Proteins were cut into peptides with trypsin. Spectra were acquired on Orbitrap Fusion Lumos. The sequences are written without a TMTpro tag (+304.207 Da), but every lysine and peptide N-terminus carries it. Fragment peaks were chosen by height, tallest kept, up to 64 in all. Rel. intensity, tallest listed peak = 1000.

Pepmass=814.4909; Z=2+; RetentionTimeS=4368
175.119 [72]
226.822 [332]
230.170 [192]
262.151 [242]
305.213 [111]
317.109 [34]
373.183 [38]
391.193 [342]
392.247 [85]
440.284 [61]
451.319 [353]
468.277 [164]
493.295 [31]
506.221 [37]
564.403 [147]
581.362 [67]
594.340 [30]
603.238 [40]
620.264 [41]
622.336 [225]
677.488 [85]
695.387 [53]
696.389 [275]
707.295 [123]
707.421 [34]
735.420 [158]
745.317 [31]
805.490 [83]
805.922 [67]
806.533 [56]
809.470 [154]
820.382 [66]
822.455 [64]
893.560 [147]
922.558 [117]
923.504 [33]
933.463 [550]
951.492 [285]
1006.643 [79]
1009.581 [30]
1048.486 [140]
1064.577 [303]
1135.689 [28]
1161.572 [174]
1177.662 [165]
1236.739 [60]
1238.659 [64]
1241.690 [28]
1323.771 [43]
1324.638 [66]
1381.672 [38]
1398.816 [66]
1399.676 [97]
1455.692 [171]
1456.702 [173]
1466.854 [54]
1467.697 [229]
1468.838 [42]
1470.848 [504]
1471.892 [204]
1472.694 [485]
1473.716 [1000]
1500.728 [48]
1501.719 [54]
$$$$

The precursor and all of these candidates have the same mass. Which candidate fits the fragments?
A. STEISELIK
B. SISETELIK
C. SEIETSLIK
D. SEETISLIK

The answer is A.

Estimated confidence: 99%
Ion assignments: 451.32 = y1, 1064.58 = b7, 951.49 = b6, 622.34 = b3, 1177.66 = b8, 735.42 = b4, 564.40 = y2, 893.56 = y5, 305.21 = intact tag, 677.49 = y3, 392.25 = b1, 805.49 = precursor-H2O++, 1006.64 = y6, 822.46 = b5, 1236.74 = y8, 806.53 = y4, 707.42 = a4, 923.50 = a6, 493.30 = b2, 594.34 = a3, 1135.69 = y7